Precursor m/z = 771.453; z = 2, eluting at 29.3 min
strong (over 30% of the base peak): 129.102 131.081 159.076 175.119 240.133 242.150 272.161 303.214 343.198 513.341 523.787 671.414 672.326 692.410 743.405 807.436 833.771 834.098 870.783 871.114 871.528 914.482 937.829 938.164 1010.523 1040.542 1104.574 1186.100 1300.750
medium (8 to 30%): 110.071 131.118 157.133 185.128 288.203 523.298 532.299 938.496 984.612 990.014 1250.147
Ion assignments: 513.341 [y5]; 671.414 [y7]; 871.528 [y9]; 984.612 [y10]; 1300.750 [y13]; 242.150 [b2]; 343.198 [b3]; 129.102 [y1-H2O]
Possible sequences: {"LQTNTLSISAPGIVK": "90%"}
Molecular formula: C68H120N18O22
Monoisotopic mass: 1540.8825 Da
Bond coverage: 6 of 14
Protein: Efflux transporter, RND family, MFP subunit (Amuc_1939, B2UNN6)
Taxon: Akkermansia muciniphila

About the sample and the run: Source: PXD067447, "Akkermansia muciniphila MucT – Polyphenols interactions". The sample analysed here came from Akkermansia muciniphila ATCC BAA-835. The sample: strain: MucT (ATCC BAA-835); material: cells; medium: basal medium; treatment: vehicle control; time: 12 h. Digestion enzyme: trypsin. These are HCD spectra acquired on Orbitrap Exploris 480.